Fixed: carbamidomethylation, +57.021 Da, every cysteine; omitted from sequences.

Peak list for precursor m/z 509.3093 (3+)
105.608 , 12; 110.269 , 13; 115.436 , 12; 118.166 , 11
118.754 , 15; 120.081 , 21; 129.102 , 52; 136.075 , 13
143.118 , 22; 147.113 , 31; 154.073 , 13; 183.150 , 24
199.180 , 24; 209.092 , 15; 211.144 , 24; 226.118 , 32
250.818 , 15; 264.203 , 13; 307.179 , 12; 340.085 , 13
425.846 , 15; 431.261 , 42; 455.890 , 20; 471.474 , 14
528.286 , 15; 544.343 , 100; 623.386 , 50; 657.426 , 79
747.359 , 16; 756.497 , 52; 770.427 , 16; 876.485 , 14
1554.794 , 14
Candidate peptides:
1) NKPILGM(+15.99)VIINGLK	90%
Modifications: oxidation on M7
Molecular formula: C69H124N18O18S
Theoretical neutral mass: 1524.9062 Da
Precursor error: -0.1 ppm
Share of listed intensity explained: 62%
Bonds covered: 6 of 13
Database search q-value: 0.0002
Observed mass: 1524.906 Da
Residues whose order the peaks leave open: N1-G6, N11-L13
Matched peaks:
| m/z | ion |
|---|---|
| 129.102 | y1-H2O |
| 147.113 | y1 |
| 183.150 | internal-PI-CO |
| 211.144 | internal-PI |
| 226.118 | b2-NH3 |
| 431.261 | y4 |
| 528.286 | internal-PILGM(+15.99) |
| 544.343 | y5 |
| 623.386 | b6 |
| 657.426 | y6 |
| 756.497 | y7 |
| 770.427 | b7 |

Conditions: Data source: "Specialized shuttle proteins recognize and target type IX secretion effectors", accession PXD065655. Sample species: Flavobacterium johnsoniae. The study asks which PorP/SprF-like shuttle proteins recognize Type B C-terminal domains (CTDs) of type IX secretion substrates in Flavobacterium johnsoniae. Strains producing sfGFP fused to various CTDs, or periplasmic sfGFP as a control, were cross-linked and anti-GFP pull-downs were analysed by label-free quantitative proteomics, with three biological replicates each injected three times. Sample details: strain: CJ1827 (streptomycin-resistant derivative of ATCC 17061); material: cell lysate; medium: Casitone Yeast Extract (CYE); extract: anti-GFP co-immunoprecipitation after DSSO cross-linking. Peptides were generated by digestion with trypsin. Note that the instrument was Q Exactive Plus. The peak lists were processed by MaxQuant, which moves fragments of known charge to their 1+ m/z.